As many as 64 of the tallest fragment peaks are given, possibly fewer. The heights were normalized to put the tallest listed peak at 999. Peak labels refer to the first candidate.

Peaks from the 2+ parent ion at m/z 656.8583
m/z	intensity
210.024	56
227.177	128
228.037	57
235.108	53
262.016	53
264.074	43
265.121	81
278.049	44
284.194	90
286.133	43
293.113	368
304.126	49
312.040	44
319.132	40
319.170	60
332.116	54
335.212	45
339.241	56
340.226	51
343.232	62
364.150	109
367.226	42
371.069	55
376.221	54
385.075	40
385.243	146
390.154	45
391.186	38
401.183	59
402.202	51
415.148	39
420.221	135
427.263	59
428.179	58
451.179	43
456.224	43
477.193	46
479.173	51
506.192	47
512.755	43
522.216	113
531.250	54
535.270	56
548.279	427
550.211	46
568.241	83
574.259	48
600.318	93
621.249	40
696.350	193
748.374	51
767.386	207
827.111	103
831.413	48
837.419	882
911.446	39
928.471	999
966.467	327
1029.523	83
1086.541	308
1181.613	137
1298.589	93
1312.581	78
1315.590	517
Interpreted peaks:
343.23 → y3 +PVK
831.41 → y8
928.47 → y9 +P
1029.52 → y10 +T
1086.54 → y11 +G
600.32 → y12(2+) +L
227.18 → b2 +IL
284.19 → b3 +G
385.24 → b4 +T
911.45 → y9-NH3
456.22 → y9-NH3(2+)
535.27 → y11-NH3(2+)
1181.61 → y12-H2O
428.18 → int PNSE
Peptide candidates: {"ILGTPNSEASPVK": "almost certain"}
Formula: C57H97N15O20; Calculated mass: 1311.7034 Da; Error: -1.1 ppm; Matched intensity: 30%; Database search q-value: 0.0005; From protein: Exoribonuclease II, mitochondrial (DSS1, P39112); Taxon: Saccharomyces cerevisiae; Stretches of unproven order: N6-S10, P11-K13

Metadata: Source species: Saccharomyces cerevisiae. Sample details: material: mitochondria. Proteolytic enzyme: trypsin. The peptides were measured on impact II. Note that fragments of known charge are reported as if singly charged.